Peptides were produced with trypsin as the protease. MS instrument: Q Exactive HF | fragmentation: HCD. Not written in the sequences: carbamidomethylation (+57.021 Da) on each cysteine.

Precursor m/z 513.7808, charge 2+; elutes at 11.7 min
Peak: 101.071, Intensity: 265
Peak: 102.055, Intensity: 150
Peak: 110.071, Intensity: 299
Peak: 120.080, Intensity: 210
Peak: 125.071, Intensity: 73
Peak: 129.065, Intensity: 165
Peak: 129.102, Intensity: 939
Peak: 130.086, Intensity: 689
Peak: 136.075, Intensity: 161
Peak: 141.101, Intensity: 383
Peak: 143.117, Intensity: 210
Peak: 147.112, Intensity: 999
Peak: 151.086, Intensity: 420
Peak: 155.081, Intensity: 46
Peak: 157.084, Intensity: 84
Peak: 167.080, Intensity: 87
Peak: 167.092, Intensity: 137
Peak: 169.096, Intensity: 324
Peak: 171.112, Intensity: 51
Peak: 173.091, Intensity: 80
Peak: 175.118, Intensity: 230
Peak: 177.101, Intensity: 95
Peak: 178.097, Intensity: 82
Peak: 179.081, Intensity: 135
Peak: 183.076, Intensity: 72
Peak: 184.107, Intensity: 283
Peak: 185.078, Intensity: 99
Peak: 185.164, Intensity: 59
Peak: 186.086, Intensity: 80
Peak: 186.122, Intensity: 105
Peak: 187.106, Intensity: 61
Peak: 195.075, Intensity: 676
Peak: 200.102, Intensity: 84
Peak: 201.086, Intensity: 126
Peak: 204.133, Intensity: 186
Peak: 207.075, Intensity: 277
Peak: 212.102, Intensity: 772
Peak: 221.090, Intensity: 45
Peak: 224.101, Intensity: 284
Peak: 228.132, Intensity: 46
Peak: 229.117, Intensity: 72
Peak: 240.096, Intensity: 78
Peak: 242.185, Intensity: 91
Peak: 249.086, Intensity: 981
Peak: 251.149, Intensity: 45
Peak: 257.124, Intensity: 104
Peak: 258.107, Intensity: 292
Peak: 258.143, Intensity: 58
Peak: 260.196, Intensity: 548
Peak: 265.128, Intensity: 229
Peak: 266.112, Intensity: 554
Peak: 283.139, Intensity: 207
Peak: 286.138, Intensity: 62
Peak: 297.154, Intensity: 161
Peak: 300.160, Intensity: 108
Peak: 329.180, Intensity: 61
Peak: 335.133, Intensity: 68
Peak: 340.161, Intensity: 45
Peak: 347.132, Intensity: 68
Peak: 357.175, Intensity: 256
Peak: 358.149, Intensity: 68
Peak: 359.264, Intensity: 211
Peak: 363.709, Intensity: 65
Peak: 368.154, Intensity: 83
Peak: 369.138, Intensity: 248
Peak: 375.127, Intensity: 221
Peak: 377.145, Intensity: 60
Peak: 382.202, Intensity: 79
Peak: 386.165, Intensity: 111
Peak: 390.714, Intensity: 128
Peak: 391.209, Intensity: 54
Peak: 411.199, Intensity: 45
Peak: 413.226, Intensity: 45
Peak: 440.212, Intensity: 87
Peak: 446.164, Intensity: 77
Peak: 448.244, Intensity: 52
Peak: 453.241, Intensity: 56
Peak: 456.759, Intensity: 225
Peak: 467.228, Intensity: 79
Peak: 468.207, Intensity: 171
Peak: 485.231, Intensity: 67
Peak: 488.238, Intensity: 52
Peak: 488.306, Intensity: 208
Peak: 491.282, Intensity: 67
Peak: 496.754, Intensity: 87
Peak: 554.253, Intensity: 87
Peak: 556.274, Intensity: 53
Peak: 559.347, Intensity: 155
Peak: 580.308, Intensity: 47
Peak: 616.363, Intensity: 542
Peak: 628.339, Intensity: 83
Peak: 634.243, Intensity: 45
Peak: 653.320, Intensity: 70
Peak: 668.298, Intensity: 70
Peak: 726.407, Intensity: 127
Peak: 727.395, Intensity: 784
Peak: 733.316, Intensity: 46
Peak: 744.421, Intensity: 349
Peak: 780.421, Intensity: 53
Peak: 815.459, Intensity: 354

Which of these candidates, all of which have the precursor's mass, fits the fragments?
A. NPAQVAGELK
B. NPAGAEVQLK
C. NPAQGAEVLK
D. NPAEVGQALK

Answer: C

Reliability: 99%
Matched peaks:
101.07: imm Q
102.06: imm E
129.07: internal GA
129.10: y1-H2O
130.09: y1-NH3
141.10: internal PA-CO
147.11: y1
169.10: internal PA
173.09: internal AE-CO
183.08: internal AE-H2O
184.11: a2
186.09: internal QG
195.08: b2-NH3
200.10: internal AQ
201.09: internal AE
212.10: b2
229.12: internal EV
240.10: internal GAE-H2O
242.19: y2-H2O
257.12: internal AQG
258.11: internal GAE
260.20: y2
265.13: b3-H2O
266.11: b3-NH3
283.14: b3
297.15: internal PAQ
357.18: internal GAEV
359.26: y3
363.71: y7-H2O++
386.17: internal QGAE
411.20: b4
448.24: y9-NH3++
456.76: y9++
488.31: y4
554.25: internal PAQGAE
559.35: y5
616.36: y6
668.30: b7
726.41: y7-H2O
727.40: y7-NH3
744.42: y7
815.46: y8